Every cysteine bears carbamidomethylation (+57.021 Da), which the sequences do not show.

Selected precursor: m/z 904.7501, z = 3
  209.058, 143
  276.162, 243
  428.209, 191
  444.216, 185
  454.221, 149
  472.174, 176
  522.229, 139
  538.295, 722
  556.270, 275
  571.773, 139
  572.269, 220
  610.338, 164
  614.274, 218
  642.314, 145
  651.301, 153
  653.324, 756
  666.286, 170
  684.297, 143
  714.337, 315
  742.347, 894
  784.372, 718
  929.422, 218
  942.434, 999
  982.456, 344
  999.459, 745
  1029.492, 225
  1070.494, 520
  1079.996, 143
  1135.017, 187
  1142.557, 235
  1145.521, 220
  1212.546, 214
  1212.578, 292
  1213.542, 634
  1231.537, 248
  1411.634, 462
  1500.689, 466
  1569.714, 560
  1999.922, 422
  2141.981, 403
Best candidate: VDVNQGTTDVDSPTAAAAGGTMN[Deamidated]YVTR 99%
Theoretical neutral mass: 2711.2345 Da | Intensity explained: 58% | Bonds covered: 14 of 26 | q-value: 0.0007 | Protein match: TonB-dependent receptor (CCNA_00210, A0A0H3C4Q2) | Location: 142-168 | Protein's organism: Caulobacter vibrioides | Measured neutral mass: 2711.228 Da
Peak labels:
- 276.162: y2 +TR
- 538.295: y4 +YV
- 653.324: y5 +N[Deamidated]
- 784.372: y6 +M
- 942.434: y8 +GT
- 999.459: y9 +G
- 1070.494: y10 +A
- 1212.578: y12 +AA
- 642.314: y13(2+) +A
- 428.209: b4
- 556.270: b5 +Q
- 714.337: b7 +GT
- 1029.492: b10 +TDV
- 1231.537: b12 +DS
- 1500.689: b15 +PTA
- 1213.542: b12-H2O
- 1411.634: b14-H2O

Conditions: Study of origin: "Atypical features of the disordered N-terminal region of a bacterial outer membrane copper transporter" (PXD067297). Species sampled: Caulobacter vibrioides NA1000. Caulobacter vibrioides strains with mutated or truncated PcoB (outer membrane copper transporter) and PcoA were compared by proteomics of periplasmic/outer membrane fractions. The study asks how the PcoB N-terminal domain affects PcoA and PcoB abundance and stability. The proteins were cleaved with trypsin. The experiment used timsTOF Pro as its mass spectrometer.